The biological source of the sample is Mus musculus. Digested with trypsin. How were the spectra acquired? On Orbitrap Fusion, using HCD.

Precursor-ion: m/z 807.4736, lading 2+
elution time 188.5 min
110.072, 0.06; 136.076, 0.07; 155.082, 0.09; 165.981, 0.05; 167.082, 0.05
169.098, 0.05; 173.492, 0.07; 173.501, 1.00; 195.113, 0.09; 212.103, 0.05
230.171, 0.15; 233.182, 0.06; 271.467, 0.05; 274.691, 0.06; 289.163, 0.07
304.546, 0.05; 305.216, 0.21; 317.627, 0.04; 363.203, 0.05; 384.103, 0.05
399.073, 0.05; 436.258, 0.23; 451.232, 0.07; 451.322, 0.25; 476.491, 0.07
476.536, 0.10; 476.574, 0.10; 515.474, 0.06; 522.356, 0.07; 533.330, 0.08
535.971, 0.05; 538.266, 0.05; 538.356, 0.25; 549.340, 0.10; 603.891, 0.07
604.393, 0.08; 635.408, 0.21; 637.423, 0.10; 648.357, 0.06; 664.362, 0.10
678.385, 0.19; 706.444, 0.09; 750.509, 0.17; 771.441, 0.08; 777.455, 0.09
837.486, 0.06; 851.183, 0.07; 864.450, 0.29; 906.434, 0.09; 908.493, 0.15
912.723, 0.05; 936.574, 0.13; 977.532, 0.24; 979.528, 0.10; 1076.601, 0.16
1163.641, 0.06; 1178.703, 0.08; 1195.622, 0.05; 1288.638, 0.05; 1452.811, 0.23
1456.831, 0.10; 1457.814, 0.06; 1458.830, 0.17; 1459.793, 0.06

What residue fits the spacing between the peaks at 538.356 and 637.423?
The peaks are 99.067 apart, matching valine (V) with residue mass 99.068.

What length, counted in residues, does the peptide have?
Its length is 9 residues.

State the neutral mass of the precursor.
Mass (neutral) 1612.933 Da, computed as (m/z − 1.00728) × 2.

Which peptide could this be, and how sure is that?
(+304.21)-MLEADLVSK(+304.21)
How sure: high, 99%

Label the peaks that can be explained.
tag ion 305.216, b1 436.258, y1 451.322, y2 538.356, b2 549.340, y3 637.423, b3 678.385, y4 750.509, b5 864.450, y6 936.574, b6 977.532, b7 1076.601, b8 1163.641, y8 1178.703

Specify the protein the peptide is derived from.
Tudor domain-containing protein 7 (Tdrd7, Q8K1H1), residues 1 to 9.

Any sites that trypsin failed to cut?
Count: 0.

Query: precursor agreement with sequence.
The calculated m/z comes out at 807.4750, for an error of -1.8 ppm.